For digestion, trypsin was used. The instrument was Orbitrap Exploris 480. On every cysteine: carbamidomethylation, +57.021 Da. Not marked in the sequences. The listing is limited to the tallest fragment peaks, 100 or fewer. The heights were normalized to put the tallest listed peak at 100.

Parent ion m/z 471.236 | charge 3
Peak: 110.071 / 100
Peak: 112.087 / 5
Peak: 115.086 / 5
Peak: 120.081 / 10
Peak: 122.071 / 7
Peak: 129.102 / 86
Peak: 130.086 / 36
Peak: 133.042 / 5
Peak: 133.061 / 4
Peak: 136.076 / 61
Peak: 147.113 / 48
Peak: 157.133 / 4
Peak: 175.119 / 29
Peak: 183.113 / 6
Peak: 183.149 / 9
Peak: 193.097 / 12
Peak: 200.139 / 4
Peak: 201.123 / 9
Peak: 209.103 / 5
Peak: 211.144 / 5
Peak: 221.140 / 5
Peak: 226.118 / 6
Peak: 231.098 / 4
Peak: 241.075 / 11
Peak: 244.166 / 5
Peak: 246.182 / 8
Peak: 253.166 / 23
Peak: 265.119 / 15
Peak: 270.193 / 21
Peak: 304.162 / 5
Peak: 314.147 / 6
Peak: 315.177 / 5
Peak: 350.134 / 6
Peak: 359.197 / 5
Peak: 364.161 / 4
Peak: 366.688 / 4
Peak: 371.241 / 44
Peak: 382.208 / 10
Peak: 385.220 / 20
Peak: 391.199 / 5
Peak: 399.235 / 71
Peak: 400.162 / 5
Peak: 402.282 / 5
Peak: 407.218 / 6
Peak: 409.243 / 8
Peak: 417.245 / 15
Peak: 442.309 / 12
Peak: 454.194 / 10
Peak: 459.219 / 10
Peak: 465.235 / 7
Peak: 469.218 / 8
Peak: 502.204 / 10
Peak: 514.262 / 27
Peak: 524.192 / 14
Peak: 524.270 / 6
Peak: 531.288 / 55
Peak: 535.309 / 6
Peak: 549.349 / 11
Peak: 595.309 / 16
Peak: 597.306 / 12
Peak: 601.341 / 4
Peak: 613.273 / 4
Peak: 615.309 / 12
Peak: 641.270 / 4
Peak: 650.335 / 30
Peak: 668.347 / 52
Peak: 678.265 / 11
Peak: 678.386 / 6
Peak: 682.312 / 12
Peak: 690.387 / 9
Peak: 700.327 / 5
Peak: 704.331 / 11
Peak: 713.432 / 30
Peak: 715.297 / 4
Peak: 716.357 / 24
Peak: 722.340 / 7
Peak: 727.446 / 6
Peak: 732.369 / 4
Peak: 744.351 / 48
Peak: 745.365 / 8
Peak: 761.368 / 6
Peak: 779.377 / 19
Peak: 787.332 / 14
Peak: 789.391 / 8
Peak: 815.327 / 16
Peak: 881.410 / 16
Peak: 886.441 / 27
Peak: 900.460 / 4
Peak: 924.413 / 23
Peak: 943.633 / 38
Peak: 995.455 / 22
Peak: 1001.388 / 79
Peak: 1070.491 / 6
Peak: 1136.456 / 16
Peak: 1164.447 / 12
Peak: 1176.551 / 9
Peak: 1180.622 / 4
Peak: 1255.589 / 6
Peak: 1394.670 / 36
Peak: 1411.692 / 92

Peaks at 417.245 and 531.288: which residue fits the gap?
Observed 114.043, residue mass 114.043, matched to asparagine (N).

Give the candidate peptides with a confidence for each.
RLDETEHNLER (prob. 99%)

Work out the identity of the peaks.
110.071 -> immonium H; 1411.692 -> parent; 399.235 -> y3-H2O; 531.288 -> y4; 668.347 -> y5; 744.351 -> b6; 650.335 -> y5-H2O; 175.119 -> y1; 514.262 -> b4; 716.357 -> a6; 253.166 -> b2-NH3; 995.455 -> b8; 270.193 -> b2; 385.220 -> b3; 779.377 -> y6-H2O; 881.410 -> b7; 417.245 -> y3; 615.309 -> b5; 465.235 -> parent-H2O^3; 1255.589 -> y10; 112.087 -> immonium R-NH3; 304.162 -> y2

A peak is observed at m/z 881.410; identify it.
It is b7 at m/z 881.410: the first 7 residues (RLDETEH), charge 1+.